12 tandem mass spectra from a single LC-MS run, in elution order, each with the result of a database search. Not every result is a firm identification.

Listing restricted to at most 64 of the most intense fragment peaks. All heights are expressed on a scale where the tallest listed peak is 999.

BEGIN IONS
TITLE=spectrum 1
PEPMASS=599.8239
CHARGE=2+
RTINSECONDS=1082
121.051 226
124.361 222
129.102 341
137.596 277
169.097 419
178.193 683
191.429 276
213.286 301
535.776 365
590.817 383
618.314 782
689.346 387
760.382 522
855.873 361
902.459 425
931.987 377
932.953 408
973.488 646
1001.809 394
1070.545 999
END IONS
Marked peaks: none
Top hit: unassigned

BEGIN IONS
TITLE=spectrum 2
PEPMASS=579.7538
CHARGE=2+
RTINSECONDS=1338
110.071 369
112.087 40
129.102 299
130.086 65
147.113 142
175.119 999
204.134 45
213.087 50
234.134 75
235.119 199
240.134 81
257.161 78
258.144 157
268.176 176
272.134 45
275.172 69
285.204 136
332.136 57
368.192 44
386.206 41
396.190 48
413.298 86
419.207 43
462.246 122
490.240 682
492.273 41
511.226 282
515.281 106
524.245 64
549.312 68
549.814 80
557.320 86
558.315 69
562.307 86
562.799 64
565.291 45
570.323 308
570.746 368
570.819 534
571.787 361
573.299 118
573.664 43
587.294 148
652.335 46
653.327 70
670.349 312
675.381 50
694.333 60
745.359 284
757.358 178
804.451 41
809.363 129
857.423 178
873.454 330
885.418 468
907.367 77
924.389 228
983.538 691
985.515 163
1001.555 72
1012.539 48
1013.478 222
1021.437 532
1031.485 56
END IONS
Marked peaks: 175.12: y1 +R, 565.29: y4 +MMK, 694.33: y5 +E, 809.36: y6 +D, 924.39: y7 +D, 1021.44: y8 +P, 511.23: y8++, 235.12: b2 +HP, 907.37: y7-NH3, 332.14: b3-H2O, 570.75: precursor-H2O++, 110.07: H immonium, 112.09: R-NH3 immonium
Top hit: HPDDEMMKR
Match confidence: 99%
Likely also present: KRKPAWTDR (2+, m/z 579.33): 285.20: b2, 413.30: b3, 745.36: y6, 873.45: y7, 983.54: b8

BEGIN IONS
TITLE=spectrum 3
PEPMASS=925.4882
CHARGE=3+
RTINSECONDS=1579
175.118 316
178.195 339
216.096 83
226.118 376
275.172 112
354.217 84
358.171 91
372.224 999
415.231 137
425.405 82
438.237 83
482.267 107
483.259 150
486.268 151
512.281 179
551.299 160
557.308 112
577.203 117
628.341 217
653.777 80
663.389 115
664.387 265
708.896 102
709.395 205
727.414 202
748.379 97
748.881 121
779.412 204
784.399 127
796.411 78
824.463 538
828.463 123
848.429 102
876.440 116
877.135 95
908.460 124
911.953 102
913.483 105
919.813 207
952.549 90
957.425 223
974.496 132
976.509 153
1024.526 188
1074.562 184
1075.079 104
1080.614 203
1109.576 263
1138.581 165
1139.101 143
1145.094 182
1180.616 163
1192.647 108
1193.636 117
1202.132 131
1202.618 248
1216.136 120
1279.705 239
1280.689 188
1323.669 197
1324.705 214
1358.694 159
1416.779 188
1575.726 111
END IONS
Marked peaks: none
Top hit: no peptide assigned

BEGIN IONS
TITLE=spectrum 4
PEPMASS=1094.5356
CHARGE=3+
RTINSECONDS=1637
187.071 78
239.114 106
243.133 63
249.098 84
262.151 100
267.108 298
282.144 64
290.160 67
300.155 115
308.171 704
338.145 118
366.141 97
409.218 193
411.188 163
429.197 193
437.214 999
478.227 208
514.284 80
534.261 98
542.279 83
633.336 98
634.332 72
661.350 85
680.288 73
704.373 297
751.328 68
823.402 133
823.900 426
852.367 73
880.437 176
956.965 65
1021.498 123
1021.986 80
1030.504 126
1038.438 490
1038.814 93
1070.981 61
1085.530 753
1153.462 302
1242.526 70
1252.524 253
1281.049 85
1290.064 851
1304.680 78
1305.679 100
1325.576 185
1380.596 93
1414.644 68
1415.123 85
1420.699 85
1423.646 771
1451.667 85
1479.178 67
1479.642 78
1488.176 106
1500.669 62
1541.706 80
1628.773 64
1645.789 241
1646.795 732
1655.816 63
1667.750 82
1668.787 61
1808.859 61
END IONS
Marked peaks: none
Top hit: unassigned

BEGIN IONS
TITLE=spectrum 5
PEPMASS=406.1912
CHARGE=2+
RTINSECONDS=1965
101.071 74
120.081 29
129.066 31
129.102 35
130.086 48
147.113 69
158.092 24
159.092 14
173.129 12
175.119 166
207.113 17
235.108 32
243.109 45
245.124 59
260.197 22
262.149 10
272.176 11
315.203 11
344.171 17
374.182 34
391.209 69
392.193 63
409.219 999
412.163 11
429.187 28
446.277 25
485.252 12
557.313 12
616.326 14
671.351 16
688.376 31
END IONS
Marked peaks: none
Top hit: no confident match

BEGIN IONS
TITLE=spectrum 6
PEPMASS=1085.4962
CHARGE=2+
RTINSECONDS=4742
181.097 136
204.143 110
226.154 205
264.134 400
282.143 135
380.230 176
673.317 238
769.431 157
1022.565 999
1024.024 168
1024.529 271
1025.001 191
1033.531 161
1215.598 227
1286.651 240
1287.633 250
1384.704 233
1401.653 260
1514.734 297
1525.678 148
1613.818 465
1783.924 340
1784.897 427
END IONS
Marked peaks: none
Top hit: none found

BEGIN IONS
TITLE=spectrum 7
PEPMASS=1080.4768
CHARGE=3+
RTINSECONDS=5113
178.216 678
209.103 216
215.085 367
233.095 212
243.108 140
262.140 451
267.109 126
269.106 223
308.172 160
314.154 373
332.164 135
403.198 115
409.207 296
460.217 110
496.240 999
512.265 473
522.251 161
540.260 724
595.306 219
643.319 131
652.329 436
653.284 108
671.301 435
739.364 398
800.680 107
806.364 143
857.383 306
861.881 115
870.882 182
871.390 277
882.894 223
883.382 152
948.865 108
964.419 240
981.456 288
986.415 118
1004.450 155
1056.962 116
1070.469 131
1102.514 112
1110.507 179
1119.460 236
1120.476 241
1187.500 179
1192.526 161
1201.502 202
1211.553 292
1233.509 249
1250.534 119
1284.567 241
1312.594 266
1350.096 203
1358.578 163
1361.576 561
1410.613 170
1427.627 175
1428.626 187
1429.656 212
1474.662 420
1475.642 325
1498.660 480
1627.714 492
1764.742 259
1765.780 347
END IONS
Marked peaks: none
Top hit: unidentified
Seems to contain ions of: MTVAHMWFDNQIHEADTTENQSGVSFDK (3+, m/z 1080.14): 233.10: b2, 262.14: y2, 332.16: b3, 403.20: b4, 409.21: y3, 496.24: y4, 540.26: b5, 595.31: y5, 652.33: y6, 671.30: b6, 739.36: y7, 857.38: b7, 1004.45: b8, 1110.51: y10, 1211.55: y11, 1312.59: y12, 1361.58: b11, 1427.63: y13, 1474.66: b12, 1498.66: y14, 1627.71: y15

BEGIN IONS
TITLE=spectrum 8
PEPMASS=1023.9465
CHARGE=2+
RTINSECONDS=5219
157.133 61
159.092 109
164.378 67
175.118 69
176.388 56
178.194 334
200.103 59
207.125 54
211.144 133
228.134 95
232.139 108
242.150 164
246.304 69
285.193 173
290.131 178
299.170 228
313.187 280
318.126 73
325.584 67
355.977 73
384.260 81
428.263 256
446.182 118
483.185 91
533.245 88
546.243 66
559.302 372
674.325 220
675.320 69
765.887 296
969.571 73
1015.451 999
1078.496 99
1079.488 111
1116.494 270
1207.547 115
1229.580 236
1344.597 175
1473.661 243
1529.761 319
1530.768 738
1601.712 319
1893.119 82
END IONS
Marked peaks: 175.12: y1 +R, 232.14: y2 +G, 428.26: y4 +PV, 559.30: y5 +M, 674.33: y6 +D, 1015.45: y9 +PED, 1116.49: y10 +T, 1229.58: y11 +L, 1344.60: y12 +D, 1473.66: y13 +E, 1601.71: y15 +GA, 318.13: b2 +WM, 446.18: b3 +Q, 290.13: a2, 159.09: W immonium
Top hit: WMQGAEDLTPEDDMPVGR
Match confidence: 99%

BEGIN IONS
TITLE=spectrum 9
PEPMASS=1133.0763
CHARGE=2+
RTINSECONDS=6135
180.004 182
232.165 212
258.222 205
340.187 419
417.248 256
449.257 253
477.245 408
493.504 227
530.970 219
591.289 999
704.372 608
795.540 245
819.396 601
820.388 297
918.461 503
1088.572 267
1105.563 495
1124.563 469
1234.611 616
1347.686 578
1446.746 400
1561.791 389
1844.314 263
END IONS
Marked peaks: none
Top hit: no reliable match

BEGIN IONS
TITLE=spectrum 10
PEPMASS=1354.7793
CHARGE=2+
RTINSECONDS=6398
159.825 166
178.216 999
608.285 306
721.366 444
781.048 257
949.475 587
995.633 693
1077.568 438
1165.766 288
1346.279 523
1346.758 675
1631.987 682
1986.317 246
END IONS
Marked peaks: 995.63: y9, 1631.99: y15, 608.29: b5, 721.37: b6 +L, 949.48: b8 +LD, 1077.57: b9 +K, 1346.28: precursor-NH3++
Top hit: NELHNLLDKPQLQGIPVLVLGNKR
Match confidence: 60%
Alternative assignments: anything else, probability 40%

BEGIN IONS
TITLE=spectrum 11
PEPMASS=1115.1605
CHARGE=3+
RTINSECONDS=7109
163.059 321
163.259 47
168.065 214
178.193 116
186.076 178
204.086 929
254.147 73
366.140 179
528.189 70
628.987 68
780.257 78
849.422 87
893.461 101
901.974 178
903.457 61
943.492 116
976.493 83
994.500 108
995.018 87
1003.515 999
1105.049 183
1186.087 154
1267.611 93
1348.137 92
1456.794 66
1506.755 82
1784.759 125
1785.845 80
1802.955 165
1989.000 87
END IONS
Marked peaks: none
Top hit: no peptide assigned

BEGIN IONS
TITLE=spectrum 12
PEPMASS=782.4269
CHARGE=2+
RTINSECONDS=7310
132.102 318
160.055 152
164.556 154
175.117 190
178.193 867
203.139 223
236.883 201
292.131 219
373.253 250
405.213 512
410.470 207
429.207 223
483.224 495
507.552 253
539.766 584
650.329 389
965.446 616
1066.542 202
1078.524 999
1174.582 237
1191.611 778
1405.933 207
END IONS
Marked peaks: none
Top hit: unknown

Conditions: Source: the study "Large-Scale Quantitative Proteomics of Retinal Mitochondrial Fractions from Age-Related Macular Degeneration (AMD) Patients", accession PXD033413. Species: Homo sapiens. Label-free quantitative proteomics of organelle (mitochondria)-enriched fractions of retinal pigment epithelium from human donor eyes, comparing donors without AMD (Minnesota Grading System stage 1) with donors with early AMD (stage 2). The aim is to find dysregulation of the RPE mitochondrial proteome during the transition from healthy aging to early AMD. Sample details: material: retinal pigment epithelium, organelle-enriched fraction; clinical group: no AMD (Minnesota Grading System stage 1). Proteolytic enzyme: trypsin. MS instrument: Orbitrap Fusion Lumos.